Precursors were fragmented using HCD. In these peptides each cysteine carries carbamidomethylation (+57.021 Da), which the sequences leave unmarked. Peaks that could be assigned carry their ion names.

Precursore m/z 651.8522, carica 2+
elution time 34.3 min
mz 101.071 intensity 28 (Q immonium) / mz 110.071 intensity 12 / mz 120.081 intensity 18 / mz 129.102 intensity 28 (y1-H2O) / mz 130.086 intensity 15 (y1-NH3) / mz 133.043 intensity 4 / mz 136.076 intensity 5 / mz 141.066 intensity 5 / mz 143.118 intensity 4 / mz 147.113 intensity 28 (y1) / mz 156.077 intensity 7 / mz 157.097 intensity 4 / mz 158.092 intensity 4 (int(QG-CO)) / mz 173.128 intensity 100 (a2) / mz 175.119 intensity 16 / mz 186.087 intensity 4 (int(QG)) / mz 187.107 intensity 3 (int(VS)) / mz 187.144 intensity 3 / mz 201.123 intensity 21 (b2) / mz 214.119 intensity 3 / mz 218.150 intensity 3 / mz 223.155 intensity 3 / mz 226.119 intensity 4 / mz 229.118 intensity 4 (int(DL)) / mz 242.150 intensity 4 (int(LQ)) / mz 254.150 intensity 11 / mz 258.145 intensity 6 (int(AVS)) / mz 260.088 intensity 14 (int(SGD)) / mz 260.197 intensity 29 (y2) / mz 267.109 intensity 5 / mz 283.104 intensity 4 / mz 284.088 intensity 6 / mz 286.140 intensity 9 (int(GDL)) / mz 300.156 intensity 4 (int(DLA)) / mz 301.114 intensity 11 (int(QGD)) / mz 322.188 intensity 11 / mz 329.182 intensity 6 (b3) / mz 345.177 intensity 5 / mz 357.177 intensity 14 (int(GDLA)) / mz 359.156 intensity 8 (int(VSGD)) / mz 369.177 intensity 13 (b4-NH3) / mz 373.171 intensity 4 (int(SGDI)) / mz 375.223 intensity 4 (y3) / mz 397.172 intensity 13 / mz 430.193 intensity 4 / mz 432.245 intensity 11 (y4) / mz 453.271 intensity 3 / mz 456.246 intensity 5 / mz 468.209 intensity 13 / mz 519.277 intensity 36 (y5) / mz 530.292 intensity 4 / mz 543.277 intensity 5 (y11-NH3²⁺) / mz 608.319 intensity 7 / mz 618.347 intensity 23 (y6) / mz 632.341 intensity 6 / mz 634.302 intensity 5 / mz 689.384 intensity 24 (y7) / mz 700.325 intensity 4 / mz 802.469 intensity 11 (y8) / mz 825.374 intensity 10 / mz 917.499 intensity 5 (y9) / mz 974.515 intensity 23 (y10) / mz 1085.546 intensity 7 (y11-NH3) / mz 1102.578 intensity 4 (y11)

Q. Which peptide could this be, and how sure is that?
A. SLQGDLAVSGDIK
P(correct): 99%